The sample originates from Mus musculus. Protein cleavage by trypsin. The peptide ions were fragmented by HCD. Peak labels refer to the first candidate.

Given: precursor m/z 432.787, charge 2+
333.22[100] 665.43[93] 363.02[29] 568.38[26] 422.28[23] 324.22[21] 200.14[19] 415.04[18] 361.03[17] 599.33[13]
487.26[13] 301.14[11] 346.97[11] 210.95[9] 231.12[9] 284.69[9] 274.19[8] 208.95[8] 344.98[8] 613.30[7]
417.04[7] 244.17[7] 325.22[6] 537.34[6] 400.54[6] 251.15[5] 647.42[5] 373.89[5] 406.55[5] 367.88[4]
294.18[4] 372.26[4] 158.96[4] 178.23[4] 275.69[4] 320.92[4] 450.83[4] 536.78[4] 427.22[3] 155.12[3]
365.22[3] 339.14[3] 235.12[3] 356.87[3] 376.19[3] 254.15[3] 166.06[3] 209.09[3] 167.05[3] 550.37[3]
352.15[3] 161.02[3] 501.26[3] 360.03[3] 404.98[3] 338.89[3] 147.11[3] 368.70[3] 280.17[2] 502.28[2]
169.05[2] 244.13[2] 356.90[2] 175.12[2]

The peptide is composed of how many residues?
The peptide is 8 residues long.

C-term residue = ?
Lysine, i.e. K.

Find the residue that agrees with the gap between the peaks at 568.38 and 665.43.
Here the gap is 97.05, a match for proline (P) with its residue mass of 97.05.

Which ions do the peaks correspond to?
y6 2+ = 333.22 | y6 = 665.43 | y5 = 568.38 | internal-KPPV = 422.28 | b2 = 200.14 | y5 2+ = 284.69 | y2 = 244.17 | internal-PVK = 325.22 | internal-PPV = 294.18 | y3 = 372.26 | y1 = 147.11 | b3-NH3 = 280.17

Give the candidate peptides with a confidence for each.
AKPPVKPK
ID confidence: probable
Alternative assignments: nothing close

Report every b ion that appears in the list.
b2.

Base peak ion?
m/z 333.22 is labelled y6 2+, which refers to the last 6 residues (PPVKPK), charge 2+.